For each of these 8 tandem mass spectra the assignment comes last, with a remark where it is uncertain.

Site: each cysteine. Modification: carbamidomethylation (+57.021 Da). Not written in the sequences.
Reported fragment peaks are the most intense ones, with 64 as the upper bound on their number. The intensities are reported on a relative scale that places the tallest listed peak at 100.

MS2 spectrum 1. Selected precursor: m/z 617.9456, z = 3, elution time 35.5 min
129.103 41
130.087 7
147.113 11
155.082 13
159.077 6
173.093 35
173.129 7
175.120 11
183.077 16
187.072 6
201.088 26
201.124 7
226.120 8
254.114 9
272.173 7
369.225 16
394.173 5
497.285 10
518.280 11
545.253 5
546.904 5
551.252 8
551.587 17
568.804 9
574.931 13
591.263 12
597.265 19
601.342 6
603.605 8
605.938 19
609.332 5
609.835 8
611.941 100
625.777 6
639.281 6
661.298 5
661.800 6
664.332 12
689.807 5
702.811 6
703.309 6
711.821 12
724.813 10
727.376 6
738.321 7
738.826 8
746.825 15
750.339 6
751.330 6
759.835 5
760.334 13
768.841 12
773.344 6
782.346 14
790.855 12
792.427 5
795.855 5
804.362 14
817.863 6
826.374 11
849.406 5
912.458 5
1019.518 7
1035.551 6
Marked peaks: none made
Rank 1: unidentified

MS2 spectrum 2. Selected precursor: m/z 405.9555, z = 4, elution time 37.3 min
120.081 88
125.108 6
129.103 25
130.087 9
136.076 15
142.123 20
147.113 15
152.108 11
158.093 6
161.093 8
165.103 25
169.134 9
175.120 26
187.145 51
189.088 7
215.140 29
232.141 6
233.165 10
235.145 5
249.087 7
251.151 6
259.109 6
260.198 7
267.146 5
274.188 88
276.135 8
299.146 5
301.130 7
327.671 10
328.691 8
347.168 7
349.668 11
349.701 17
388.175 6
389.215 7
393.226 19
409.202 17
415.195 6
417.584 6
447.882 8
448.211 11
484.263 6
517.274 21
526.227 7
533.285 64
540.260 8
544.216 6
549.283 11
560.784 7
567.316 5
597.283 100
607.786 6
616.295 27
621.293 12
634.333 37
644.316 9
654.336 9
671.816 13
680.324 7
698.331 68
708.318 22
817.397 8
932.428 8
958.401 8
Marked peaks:
y1 175.12
y2 274.19
y4 517.27
y5 654.34
y5(2+) 327.67
y6 817.40
y6(2+) 409.20
y7 932.43
y11(2+) 680.32
b3 389.22
b10(2+) 616.30
y1-NH3 158.09
y11-NH3(2+) 671.82
b10-NH3(2+) 607.79
a2 233.17
int(GNKD) 415.20
int(DYHQ) 544.22
immonium F 120.08
immonium Y 136.08
Rank 1: IFQGNKDYHQDVR at M+1
Assignment confidence: 99%
Monoisotopic mass: 1618.7852 Da
Order not fixed by the main ion series: I1-F2, G4-K6

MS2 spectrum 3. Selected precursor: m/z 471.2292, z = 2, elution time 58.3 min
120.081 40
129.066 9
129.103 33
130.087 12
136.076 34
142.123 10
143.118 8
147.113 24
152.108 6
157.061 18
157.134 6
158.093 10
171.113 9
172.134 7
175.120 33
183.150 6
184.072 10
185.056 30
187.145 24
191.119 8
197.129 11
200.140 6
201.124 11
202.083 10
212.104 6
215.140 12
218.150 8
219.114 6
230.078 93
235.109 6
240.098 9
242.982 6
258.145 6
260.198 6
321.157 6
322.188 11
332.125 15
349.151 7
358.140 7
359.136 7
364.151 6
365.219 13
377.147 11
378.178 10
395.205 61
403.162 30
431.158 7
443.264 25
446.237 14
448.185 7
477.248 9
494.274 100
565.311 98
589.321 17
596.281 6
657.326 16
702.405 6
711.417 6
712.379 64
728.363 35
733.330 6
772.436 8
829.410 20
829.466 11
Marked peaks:
y1 175.12
y3 395.21
y4 494.27
y5 565.31
y6 712.38
b2 230.08
b3 377.15
b4 448.19
y1-NH3 158.09
y2-NH3 321.16
y3-NH3 378.18
y4-NH3 477.25
b3-H2O 359.14
b4-NH3 431.16
a2 202.08
a3 349.15
int(AV-CO) 143.12
int(AV) 171.11
int(FA-CO) 191.12
int(FA) 219.11
immonium F 120.08
immonium Y 136.08
Rank 1: NN(deam)FAVGYR
Assignment confidence: 50%
Lower-ranked matches: N(deam)NFAVGYR (prob. 45%)
The site of the modification is ambiguous.

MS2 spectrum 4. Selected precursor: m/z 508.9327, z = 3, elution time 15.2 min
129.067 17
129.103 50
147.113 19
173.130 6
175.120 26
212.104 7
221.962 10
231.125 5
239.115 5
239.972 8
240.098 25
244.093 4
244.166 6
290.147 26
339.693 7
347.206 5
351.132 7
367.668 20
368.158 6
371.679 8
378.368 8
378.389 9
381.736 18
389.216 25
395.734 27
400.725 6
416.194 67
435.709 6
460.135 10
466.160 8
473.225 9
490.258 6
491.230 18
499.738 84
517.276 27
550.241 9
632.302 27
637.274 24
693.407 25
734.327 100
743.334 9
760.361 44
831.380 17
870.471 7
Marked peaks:
y1 175.12
y4 550.24
y5 637.27
y6 734.33
y6(2+) 367.67
y7 831.38
y7(2+) 416.19
b6 693.41
b6(2+) 347.21
b7(2+) 395.73
Rank 1: KHKGELPPSSCQR at M+1
Assignment confidence: 90%
Monoisotopic mass: 1522.7674 Da
Order not fixed by the main ion series: K1-L6, S10-Q12

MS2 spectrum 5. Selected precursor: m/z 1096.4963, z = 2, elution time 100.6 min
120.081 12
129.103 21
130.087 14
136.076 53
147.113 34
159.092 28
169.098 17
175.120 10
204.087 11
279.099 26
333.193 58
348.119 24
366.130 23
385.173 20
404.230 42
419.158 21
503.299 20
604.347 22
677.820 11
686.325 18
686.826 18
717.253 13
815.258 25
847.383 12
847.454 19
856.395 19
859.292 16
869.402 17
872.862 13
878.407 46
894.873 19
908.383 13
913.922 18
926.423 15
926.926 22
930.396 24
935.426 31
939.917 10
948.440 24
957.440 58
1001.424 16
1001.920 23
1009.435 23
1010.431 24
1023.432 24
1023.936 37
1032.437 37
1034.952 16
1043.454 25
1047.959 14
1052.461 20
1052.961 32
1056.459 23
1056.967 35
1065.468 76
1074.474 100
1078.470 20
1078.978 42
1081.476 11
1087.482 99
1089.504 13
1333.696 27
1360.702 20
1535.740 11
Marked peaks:
y1 147.11
y2 333.19
y3 404.23
y4 503.30
y5 604.35
y7 847.45
y13 1333.70
y17(2+) 878.41
y18(2+) 913.92
y19(2+) 957.44
b2 279.10
b3 366.13
b8 859.29
y1-H2O 129.10
y1-NH3 130.09
y17-H2O(2+) 869.40
y19-H2O(2+) 948.44
b3-H2O 348.12
b4-H2O 419.16
parent-H2O(2+) 1087.48
int(AP) 169.10
immonium Y 136.08
immonium W 159.09
Rank 1: YDSAPATDGSGTALGWTVAWK with a potassium ion in place of a proton (+37.956 Da) (unlocalised)
Assignment confidence: 90%

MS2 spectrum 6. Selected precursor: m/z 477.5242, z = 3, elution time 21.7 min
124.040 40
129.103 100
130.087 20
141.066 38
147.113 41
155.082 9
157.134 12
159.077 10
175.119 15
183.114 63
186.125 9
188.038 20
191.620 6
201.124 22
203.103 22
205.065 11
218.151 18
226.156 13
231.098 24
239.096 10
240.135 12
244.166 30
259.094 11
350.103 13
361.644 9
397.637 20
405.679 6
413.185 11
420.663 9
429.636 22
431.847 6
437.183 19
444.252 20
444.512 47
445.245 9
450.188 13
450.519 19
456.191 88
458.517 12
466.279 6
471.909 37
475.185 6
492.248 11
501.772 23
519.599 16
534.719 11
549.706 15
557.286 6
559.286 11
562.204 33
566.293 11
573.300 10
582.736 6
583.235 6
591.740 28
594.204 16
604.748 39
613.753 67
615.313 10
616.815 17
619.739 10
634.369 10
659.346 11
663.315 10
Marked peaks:
y1 147.11
y2 244.17
y4 445.25
y5 573.30
y8(2+) 420.66
y10(2+) 534.72
y12(2+) 613.75
y13(3+) 458.52
b2 205.07
y1-H2O 129.10
y1-NH3 130.09
y2-H2O 226.16
y12-H2O(2+) 604.75
b2-CH4SO 141.07
parent-CH4SO(3+) 456.19
Rank 1: GM(ox)GTVEGGDQSNPK + a calcium ion in place of two protons (+37.947 Da) (site open)
Assignment confidence: 90%

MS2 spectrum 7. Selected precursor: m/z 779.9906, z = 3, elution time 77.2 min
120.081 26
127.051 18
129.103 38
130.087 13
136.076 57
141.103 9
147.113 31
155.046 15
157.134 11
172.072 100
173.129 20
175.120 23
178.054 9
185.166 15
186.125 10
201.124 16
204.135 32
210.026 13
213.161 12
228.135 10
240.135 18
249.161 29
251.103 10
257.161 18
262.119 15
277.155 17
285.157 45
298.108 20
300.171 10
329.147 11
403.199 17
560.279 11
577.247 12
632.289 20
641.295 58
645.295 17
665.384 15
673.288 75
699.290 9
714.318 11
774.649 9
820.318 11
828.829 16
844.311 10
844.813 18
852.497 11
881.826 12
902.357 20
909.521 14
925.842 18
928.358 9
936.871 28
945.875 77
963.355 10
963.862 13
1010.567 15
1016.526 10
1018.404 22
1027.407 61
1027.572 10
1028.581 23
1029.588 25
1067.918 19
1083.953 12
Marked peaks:
y1 147.11
y2 204.14
y7 714.32
y15(2+) 828.83
y16(2+) 902.36
y17(2+) 945.88
y18(2+) 1027.41
y19(2+) 1083.95
b2 172.07
b3 285.16
b19(2+) 1067.92
y1-H2O 129.10
y1-NH3 130.09
y2-H2O 186.13
y15-NH3(2+) 820.32
y17-H2O(2+) 936.87
y18-H2O(2+) 1018.40
b2-NH3 155.05
a3 257.16
int(NL) 228.14
int(LY-CO) 249.16
int(YS) 251.10
int(LY) 277.16
immonium F 120.08
immonium Y 136.08
Rank 1: GNLYSFGCPEYGQLGHNSDGK, carrying a calcium ion in place of two protons (+37.947 Da) at an undetermined site
Assignment confidence: 40%

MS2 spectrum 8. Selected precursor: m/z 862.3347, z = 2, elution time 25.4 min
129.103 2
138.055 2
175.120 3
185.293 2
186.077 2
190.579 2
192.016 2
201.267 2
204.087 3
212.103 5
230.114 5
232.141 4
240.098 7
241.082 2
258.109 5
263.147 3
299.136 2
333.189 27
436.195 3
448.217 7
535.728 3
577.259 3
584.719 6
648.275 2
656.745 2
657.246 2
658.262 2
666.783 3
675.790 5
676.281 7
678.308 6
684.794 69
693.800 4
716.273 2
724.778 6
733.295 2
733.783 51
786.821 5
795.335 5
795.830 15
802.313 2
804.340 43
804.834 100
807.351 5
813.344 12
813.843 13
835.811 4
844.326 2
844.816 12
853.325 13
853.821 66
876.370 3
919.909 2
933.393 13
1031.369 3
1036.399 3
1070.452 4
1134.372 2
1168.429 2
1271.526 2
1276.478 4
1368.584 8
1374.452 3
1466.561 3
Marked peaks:
y1 175.12
y2 232.14
y3 333.19
y4 448.22
y5 577.26
y6 678.31
y7 807.35
y9 1031.37
y10 1168.43
y10(2+) 584.72
y12(2+) 656.75
y14 1466.56
y14(2+) 733.78
b2 258.11
y8-H3PO4 876.37
y9-H3PO4 933.39
y10-H3PO4 1070.45
y10-H3PO4(2+) 535.73
y13-H3PO4 1271.53
y14-H3PO4 1368.58
y14-H3PO4(2+) 684.79
y14-H2O(2+) 724.78
b2-H2O 240.10
b2-NH3 241.08
b8-NH3 733.30
b13-NH3 1374.45
a2 230.11
parent-H3PO4(2+) 813.34
parent-H2O(2+) 853.33
parent-NH3(2+) 853.82
int(PGG) 212.10
int(PGGS) 299.14
int(PGGSH) 436.20
y12(2+) isotope 657.25
parent-H3PO4(2+) isotope 813.84
Rank 1: QEPGGSHGS(ph)ETEDTGR
Assignment confidence: 99%
Monoisotopic mass: 1722.6483 Da
Mass error: +3.8 ppm
Order not fixed by the main ion series: Q1-E2, P3-G4, G5-S6, G8-S9

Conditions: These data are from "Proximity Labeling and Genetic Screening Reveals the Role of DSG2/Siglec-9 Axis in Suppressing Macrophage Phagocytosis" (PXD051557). The material is from Homo sapiens. Recorded for this sample: strain: A375 melanoma cell line; material: cells; extract: streptavidin enrichment of biotinylated proteins. enzyme=trypsin. Recorded with HCD fragmentation (instrument: Q Exactive).